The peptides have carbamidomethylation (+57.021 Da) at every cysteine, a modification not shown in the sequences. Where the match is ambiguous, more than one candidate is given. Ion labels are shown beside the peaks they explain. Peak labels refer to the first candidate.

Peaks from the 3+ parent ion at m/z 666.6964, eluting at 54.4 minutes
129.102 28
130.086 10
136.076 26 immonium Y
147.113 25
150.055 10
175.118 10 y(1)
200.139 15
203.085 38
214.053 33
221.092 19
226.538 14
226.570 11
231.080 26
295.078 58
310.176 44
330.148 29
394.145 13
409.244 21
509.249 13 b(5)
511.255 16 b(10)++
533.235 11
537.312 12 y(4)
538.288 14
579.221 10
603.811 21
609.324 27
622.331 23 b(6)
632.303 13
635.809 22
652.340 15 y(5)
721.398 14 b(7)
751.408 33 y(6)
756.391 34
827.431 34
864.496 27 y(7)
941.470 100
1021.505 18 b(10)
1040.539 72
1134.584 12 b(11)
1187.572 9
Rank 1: HSNAVLVENGLIVDAYKR (99%)
Molecular formula: C88H144N26O27
Calculated monoisotopic mass: 1997.0694 Da
Error: -1.0 ppm
Share of listed intensity explained: 22%
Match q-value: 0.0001
Protein match: Rqc2 homolog RqcH (rqcH, H9UBP6)
Order not fixed by the main ion series: H1-V5, E8-G10, A15-K17

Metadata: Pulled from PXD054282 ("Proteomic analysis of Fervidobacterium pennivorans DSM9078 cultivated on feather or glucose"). Sample from Fervidobacterium pennivorans DSM 9078. Enzyme: trypsin. Instrument = Orbitrap Exploris 480.